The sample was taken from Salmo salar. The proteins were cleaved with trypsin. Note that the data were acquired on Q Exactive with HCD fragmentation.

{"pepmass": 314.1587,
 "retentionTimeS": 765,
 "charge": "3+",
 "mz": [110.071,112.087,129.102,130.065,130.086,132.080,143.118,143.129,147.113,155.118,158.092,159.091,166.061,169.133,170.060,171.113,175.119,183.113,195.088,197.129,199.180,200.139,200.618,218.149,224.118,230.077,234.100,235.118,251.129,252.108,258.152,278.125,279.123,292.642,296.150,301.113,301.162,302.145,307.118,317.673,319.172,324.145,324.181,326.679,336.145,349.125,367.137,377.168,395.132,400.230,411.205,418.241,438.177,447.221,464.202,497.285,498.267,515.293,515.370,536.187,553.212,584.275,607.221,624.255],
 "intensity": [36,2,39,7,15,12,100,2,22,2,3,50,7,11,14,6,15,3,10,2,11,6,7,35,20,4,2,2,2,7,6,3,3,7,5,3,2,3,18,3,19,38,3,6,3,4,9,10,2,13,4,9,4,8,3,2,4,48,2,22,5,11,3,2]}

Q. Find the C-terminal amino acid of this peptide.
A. Residue: lysine (K).

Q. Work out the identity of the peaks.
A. 110.071 is Imm-H | 129.102 is y1-H2O | 130.086 is y1-NH3 | 143.118 is a2 | 147.113 is y1 | 159.091 is Imm-W | 171.113 is b2 | 200.139 is y2-H2O | 218.149 is y2 | 230.077 is int. ND | 252.108 is int. HN | 292.642 is y5++ | 296.150 is int. WH-CO | 301.113 is int. NDA | 324.145 is int. WH | 367.137 is int. HND | 377.168 is y6-NH3++ | 447.221 is y4 | 553.212 is int. WHND | 584.275 is y5

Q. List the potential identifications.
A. GIWHNDAK (confidence 98%)

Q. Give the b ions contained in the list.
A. b2.

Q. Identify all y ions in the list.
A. y1, y2, y4 and y5.

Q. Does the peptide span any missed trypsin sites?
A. There are none.

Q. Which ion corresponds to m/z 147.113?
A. The identity of the m/z 147.113 peak is y1: the last residue (K), charge 1+.